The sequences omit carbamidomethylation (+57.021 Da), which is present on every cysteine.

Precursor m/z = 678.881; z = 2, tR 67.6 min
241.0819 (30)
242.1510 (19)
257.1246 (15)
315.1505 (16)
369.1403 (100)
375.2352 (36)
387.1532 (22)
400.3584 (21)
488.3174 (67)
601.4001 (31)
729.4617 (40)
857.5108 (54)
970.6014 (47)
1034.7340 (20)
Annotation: 375.2352: y2 +K(lac)R, 488.3174: y3 +L, 601.4001: y4 +I, 729.4617: y5 +Q, 857.5108: y6 +Q, 970.6014: y7 +L, 387.1532: b3 +EEQ, 241.0819: b2-H2O, 369.1403: b3-H2O, 242.1510: internal QL, 257.1246: internal QQ
What it could be: {"EEQLQQILK(lac)R": "90%"}
Formula: C58H101N17O20; Backbone bonds with an ion: 6 of 9; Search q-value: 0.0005; Protein match: CDK-activating kinase assembly factor MAT1 (MNAT1, P51948); Measured neutral mass: 1355.747 Da; Residues whose order the peaks leave open: E1-Q3, K9-R10

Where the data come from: The sample was taken from Homo sapiens. Experimental condition: strain: HepG2; material: cells; health: hepatoblastoma; genotype: wild type; extract: lysine lactylation peptide enrichment (pan anti-Kla). Protease used: trypsin. How were the spectra acquired? On Q Exactive HF, using HCD.